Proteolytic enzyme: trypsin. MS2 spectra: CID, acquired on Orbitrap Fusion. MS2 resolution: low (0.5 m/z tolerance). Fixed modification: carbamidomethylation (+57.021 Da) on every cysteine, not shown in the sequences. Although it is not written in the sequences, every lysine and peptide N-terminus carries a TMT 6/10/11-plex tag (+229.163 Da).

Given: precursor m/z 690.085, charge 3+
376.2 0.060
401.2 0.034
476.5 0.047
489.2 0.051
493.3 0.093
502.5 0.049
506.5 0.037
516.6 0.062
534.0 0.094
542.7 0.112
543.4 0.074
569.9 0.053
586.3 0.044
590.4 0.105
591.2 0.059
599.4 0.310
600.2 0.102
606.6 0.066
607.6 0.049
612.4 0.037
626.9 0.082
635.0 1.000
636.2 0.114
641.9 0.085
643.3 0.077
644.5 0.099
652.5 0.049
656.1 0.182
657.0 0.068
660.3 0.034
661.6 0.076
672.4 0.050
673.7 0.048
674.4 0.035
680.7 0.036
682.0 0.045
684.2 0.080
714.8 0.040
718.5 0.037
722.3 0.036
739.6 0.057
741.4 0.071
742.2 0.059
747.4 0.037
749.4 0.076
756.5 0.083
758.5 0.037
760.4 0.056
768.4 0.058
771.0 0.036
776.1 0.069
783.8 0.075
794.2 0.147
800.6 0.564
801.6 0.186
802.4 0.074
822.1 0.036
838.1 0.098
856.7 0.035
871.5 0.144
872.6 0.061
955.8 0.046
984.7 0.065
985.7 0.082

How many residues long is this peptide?
The peptide has 15 residues.

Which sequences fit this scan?
TSLESHTVLAPLTLK
P(correct): 99%

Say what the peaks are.
376.2 = y1 | 489.2 = y2 | 590.4 = y3 | 800.6 = y5 | 871.5 = y6 | 984.7 = y7 | 660.3 = b4 | 747.4 = b5 | 985.7 = b7 | 599.4 = b9++ | 635.0 = b10++ | 838.1 = b14-H2O++ | 493.3 = b7++ or y7++ | 542.7 = b8++ or y8++ | 684.2 = precursor-H2O+++ | 801.6 = y5 isotope | 872.6 = y6 isotope

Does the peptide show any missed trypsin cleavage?
No site was missed.

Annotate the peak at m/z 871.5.
m/z 871.5 = y6; the last 6 residues (APLTLK), charge 1+.